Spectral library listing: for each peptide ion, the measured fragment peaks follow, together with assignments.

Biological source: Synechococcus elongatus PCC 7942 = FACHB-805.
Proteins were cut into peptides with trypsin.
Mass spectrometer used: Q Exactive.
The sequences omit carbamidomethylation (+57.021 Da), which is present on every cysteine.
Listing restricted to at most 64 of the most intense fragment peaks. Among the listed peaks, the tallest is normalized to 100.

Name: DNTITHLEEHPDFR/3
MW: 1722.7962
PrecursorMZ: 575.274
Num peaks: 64
101.0713 4
102.0553 6 immonium E
110.0716 78 immonium H
115.0504 4
120.0810 10 immonium F
129.1024 5
136.0755 5
143.0452 8
156.0770 7
157.1334 4
158.0924 10 y1-NH3
169.1334 5
173.1283 5
174.0872 4
175.1189 14 y1
185.0556 22
185.1648 4
186.0394 5
186.0876 9
187.1441 12 internal-TI-CO
190.0972 5
195.0397 5
195.0878 8
197.1282 4 internal-TI-H2O
202.0823 17 a2
203.0660 10
203.1022 5
212.0666 4 b2-H2O
213.0508 8 b2-NH3
215.1389 8 internal-TI
220.0925 6
221.1030 6 internal-TH-H2O
223.1548 8 internal-HL-CO
228.1341 5
230.0770 30 b2
235.1439 4
239.1136 28 internal-TH
240.1336 4
243.1334 4 internal-LE
251.1496 9 internal-HL
267.1082 10 internal-EH
267.6372 13 y4(2+)
283.1399 5
285.1189 6
299.1722 7
301.1506 5
313.1140 14 b3-H2O
322.1871 100 y2
331.1247 10 b3
352.1977 9 internal-ITH
356.1440 4
437.2146 7 y3
455.2130 7
481.2419 8 internal-THLE
509.2337 6 internal-HLEE
522.2520 4
534.2672 34 y4
590.2800 12 y9(2+)
640.8041 11 y10(2+)
671.3251 13 y5
800.3693 8 y6
851.4221 5
929.4109 14 y7
1042.4945 19 y8
Match confidence: 99%